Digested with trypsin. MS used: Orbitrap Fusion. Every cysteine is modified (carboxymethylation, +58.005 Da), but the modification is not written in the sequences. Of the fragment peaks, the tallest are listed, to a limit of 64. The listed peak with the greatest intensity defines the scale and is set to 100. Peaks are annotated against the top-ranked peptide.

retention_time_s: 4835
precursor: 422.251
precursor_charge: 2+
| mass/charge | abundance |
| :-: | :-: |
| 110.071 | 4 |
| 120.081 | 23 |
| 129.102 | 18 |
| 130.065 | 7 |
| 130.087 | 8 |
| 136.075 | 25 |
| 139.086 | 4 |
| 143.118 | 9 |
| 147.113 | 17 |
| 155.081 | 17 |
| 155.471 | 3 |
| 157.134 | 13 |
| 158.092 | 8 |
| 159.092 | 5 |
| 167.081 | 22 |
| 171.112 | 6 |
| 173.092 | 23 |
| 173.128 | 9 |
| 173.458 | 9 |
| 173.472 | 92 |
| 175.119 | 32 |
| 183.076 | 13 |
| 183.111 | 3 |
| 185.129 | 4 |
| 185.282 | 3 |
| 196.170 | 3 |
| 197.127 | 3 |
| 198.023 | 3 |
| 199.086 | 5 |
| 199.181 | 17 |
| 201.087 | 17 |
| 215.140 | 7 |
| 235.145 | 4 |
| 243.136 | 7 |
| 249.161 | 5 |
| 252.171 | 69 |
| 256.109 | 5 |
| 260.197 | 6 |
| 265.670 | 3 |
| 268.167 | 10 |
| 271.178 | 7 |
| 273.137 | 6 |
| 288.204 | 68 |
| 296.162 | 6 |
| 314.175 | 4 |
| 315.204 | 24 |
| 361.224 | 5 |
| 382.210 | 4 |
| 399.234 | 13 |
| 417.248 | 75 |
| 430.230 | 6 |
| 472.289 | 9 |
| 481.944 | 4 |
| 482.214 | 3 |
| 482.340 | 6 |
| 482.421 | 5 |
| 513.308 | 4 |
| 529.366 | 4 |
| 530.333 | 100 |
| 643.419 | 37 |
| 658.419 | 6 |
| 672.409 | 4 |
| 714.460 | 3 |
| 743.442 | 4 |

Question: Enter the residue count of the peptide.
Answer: Peptide length = 7 residues.

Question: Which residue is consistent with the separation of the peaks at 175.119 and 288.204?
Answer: The residue mass of leucine or isoleucine (L/I) is 113.084, which matches the gap of 113.085.

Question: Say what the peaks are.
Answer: [(175.119, "y1"), (288.204, "y2"), (417.248, "y3"), (530.333, "y4"), (265.670, "y4 2+"), (643.419, "y5"), (714.460, "y6"), (201.087, "b2"), (314.175, "b3"), (158.092, "y1-NH3"), (271.178, "y2-NH3"), (399.234, "y3-H2O"), (513.308, "y4-NH3"), (183.076, "b2-H2O"), (296.162, "b3-H2O"), (173.092, "a2"), (157.134, "int AI-CO"), (185.129, "int AI"), (215.140, "int IE-CO"), (243.136, "int IE")]

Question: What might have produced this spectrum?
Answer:
1. EAIIELR [confident]

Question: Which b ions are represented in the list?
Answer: b2 and b3.

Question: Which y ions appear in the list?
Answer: y1, y2, y3, y4, y5 and y6.

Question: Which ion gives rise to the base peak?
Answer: At m/z 530.333: y4, corresponding to the last 4 residues (IELR), charge 1+.